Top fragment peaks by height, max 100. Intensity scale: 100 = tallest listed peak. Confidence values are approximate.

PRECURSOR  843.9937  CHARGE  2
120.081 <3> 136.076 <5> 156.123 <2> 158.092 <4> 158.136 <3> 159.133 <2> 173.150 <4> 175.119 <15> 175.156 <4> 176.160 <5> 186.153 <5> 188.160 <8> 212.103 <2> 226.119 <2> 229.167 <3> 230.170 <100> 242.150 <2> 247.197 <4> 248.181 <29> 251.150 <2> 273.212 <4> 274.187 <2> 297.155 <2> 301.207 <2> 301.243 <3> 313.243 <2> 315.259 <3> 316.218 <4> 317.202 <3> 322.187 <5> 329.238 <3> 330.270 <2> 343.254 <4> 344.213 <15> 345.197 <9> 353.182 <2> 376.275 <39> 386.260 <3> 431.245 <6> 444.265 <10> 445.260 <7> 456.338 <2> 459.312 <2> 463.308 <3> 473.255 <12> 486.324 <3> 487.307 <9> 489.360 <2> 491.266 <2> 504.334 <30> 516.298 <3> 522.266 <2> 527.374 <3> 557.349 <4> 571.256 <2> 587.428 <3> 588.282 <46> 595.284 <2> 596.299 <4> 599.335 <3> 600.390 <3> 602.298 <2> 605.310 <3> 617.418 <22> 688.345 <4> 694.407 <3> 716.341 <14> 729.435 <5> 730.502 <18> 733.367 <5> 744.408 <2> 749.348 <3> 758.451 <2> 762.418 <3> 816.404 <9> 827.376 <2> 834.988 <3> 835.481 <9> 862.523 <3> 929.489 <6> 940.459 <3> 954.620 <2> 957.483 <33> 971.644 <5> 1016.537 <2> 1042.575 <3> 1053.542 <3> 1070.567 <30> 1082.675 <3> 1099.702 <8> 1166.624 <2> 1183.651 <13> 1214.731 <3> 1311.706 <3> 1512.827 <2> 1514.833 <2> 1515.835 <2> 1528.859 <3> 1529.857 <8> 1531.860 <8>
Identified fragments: y(1) +K[+229.1629] = 376.275, y(2) +Q = 504.334, y(3) +I = 617.418, y(4) +L = 730.502, y(6) +QL = 971.644, y(6)++ = 486.324, y(7) +Q = 1099.702, y(8) +D = 1214.731, b(1) +[+229.1629]-N = 344.213, b(2) +E = 473.255, b(3) +D = 588.282, b(4) +Q = 716.341, b(6) +QL = 957.483, b(7) +L = 1070.567, b(8) +I = 1183.651, b(9) +Q = 1311.706, y(2)-NH3 = 487.307, y(3)-NH3 = 600.390, y(6)-NH3 = 954.620, y(7)-NH3 = 1082.675, b(3)-NH3 = 571.256, b(5)-NH3 = 827.376, b(6)-NH3 = 940.459, b(7)-NH3 = 1053.542, b(8)-NH3 = 1166.624, a(1) = 316.218, a(2) = 445.260, a(4) = 688.345, a(6) = 929.489, a(7) = 1042.575, prec-H2O++ = 834.988, prec-NH3++ = 835.481, QL internal = 242.150, cleaved tag = 230.170
Potential peptides:
  [+229.1629]-NEDQQLLIQK[+229.1629]: secure
Modified residues: a TMT 6/10/11-plex tag on the N-terminus and a TMT 6/10/11-plex tag on K10
Monoisotopic mass: 1685.9718 Da
Precursor error: +0.6 ppm
Share of listed intensity explained: 63%
Source protein: GIGYF family protein Gyf (Gyf, Q7KQM6)
Position in protein: 960-969
Taxon: Drosophila melanogaster
Observed mass: 1685.973 Da

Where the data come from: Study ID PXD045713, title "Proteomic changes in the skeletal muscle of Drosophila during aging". Biological source: Drosophila melanogaster. Experimental condition: run type: fraction series; strain: w1118; material: thorax (skeletal muscle), male; mixed conditions: age 1 week and 8 weeks; fraction: 13. Digestion was done with trypsin. Mass spectrometer Orbitrap Fusion, fragmentation HCD.